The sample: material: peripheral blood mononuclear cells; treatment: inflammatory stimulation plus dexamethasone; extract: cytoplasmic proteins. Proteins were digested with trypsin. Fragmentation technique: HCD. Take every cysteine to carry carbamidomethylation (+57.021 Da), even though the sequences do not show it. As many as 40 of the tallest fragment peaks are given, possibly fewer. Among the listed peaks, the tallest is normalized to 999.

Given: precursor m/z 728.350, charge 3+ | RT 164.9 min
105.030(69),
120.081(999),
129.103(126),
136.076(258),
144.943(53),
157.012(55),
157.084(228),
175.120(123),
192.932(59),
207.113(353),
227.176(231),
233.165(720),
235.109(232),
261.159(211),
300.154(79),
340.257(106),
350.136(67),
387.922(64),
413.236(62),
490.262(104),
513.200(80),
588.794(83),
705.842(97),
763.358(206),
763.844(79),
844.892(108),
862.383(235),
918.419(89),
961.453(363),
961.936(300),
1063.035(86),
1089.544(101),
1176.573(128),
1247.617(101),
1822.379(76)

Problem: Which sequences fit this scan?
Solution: LFSFYDYASKVNEESLDR (prob. 0.99)

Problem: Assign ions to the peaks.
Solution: {"120.081": "imm F", "136.076": "imm Y", "175.120": "y1", "207.113": "FS-28 internal", "233.165": "a2", "235.109": "FS internal", "261.159": "b2", "490.262": "y4", "588.794": "y10^2", "705.842": "y12^2", "763.358": "y13^2", "844.892": "y14^2", "862.383": "y7", "918.419": "y15^2", "961.453": "y8", "961.936": "y16^2", "1089.544": "y9", "1176.573": "y10", "1247.617": "y11"}

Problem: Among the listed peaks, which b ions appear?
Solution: b2.

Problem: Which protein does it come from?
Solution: BRISC complex subunit Abraxas 2 (ABRAXAS2, Q15018), residues 65 to 82.